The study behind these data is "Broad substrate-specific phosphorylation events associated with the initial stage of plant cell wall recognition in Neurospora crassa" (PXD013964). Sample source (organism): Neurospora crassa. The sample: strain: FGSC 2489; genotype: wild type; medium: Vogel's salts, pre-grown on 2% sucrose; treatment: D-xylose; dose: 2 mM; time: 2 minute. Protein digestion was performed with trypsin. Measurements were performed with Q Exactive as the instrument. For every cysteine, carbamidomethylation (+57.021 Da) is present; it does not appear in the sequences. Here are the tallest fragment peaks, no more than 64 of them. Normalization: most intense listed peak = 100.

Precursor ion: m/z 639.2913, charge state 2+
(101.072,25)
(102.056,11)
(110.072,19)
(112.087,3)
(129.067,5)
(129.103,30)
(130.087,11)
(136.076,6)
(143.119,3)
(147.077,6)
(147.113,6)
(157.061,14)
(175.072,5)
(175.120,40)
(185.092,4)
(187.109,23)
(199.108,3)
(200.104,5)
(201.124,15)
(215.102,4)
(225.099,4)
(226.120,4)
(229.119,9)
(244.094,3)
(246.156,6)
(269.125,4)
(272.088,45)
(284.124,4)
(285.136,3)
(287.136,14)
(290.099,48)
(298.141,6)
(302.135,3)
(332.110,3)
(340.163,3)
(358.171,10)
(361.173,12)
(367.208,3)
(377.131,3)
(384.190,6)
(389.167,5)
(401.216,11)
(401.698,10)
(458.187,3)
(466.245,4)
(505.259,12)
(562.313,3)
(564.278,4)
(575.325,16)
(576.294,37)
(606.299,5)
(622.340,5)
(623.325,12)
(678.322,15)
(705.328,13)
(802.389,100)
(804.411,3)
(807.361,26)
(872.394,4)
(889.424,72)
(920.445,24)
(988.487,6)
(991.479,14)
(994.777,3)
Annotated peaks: y1+ +R = 175.120 | y2+ +A = 246.156 | y4+ +MQ = 505.259 | y5+ +A = 576.294 | y6+ +E = 705.328 | y7+ +P = 802.389 | y7++ = 401.698 | y8+ +S = 889.424 | y9+ +V = 988.487 | b2+ +SS = 175.072 | b3+ +D = 290.099 | b4+ +V = 389.167 | y8-NH3+ = 872.394 | b2-H2O+ = 157.061 | b3-H2O+ = 272.088 | b5-H2O+ = 458.187 | a2+ = 147.077 | a4+ = 361.173 | SP internal = 185.092 | VS internal = 187.109 | QA internal = 200.104 | DV internal = 215.102 | SDV-H2O internal = 284.124 | PEA internal = 298.141 | SDV internal = 302.135 | immonium Q = 101.072 | immonium E = 102.056 | immonium R-NH3 = 112.087
Candidate sequences:
- SSDVSPEAMQAR 0.99
PTMs: none
Monoisotopic mass: 1276.5718 Da
Precursor error: -2.9 ppm
Bond coverage: 9 of 11
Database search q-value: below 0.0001
Protein: Guanine nucleotide-binding protein beta subunit (gnb-1, F5HH30)
Residues: 5-16
Protein's organism: Neurospora crassa
Observed mass: 1276.568 Da